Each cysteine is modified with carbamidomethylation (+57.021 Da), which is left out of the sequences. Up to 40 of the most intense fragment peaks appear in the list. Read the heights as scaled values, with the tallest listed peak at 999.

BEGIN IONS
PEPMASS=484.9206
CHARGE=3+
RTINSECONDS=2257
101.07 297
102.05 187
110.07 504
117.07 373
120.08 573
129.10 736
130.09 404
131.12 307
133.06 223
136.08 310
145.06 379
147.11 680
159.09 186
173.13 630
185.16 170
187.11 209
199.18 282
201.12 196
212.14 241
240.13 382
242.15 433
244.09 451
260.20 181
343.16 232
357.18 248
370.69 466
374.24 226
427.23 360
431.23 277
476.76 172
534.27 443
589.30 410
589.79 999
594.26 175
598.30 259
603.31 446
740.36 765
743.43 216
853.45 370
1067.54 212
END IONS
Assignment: GSLQDVLHNDNLK
P(correct): 0.99
Lower-ranked matches: none
Chemical formula: C61H101N19O22; Precursor error: +2.1 ppm; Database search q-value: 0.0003; Source protein: Guanylate cyclase (LOC116296150, A0A6P8HXB2); Location: 607-619; Order not shown by the fragments: G1-S2, N9-D10
Labelled peaks:
- y10-NH3^2, 589.79
- y6, 740.36
- y1-H2O, 129.10
- y1, 147.11
- int. SL-CO, 173.13
- immonium H, 110.07
- y6^2, 370.69
- int. QD, 244.09
- y5, 603.31
- y9^2, 534.27
- int. LQ, 242.15
- y10-H2O^2, 589.30
- y1-NH3, 130.09
- b3-H2O, 240.13
- b2, 145.06
- a2, 117.07
- y7, 853.45
- y7^2, 427.23
- immonium Q, 101.07
- y10^2, 598.30
- int. LQD, 357.18
- int. QDV, 343.16
- y3, 374.24
- y9, 1067.54
- int. SL, 201.12
- y2, 260.20
- y8^2, 476.76

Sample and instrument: In terms of species, the sample is from Actinia fragacea. Conditions of this sample: extract: SDT buffer protein extract, trypsin digest. The digestion used trypsin. Tandem mass spectra were obtained on Q Exactive HF.